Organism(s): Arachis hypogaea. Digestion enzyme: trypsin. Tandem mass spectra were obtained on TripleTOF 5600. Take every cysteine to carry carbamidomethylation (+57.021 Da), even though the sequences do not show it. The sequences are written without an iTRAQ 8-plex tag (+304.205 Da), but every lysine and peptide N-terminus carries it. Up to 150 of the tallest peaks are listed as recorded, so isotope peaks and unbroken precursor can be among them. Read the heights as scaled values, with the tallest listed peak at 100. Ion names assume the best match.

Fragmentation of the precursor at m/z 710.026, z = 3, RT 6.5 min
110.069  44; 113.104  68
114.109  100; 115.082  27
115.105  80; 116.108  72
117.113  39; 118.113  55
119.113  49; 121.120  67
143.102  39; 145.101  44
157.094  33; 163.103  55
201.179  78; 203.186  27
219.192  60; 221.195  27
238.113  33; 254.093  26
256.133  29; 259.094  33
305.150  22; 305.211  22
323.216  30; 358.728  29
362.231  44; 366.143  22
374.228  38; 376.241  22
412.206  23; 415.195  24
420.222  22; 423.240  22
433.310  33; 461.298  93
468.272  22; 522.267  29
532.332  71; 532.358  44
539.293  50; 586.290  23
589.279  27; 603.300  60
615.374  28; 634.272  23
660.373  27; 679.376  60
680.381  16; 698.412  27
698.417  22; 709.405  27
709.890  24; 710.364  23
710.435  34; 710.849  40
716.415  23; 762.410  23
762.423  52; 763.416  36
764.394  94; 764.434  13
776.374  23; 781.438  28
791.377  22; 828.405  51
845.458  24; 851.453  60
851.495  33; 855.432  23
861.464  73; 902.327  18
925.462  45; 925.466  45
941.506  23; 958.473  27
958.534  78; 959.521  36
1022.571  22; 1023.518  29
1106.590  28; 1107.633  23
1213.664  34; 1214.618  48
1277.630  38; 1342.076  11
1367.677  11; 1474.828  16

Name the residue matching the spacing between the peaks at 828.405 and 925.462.
Difference 97.057, in line with proline (P) (residue mass 97.053).

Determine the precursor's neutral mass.
Taking the proton mass 1.00728 off the m/z and then multiplying by 3 gives 2127.056 Da.

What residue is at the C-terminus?
R, arginine.

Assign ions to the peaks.
reporter ion = 114.109, b2 = 461.298, reporter ion = 115.105, y8-CH4SO = 861.464, reporter ion = 116.108, b3 = 532.332, reporter ion = 113.104, reporter ion = 121.120, y5 = 603.300, b4 = 679.376, b6 = 851.453, reporter ion = 118.113, y7 = 828.405, y5-CH4SO = 539.293, reporter ion = 119.113, y8 = 925.462, b1 = 362.231, reporter ion = 117.113, y12 = 1277.630, a2 = 433.310, b9 = 1106.590, b4-CH4SO = 615.374, b5-H2O = 762.410, internal-PPPQ = 420.222, tag ion = 305.211, b4 isotope = 680.381

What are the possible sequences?
GVAM[Oxidation]TAPSAPPPQPPM[Oxidation]SR
Match probability: 99%
Not ruled out: none close

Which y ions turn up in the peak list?
y5, y7, y8 and y12.

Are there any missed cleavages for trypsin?
No missed sites.

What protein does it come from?
Protein PLANT CADMIUM RESISTANCE (Ahy_B03g062482, A0A444ZUF3), residues 167 to 184 (other genes whose proteins hold it: 1).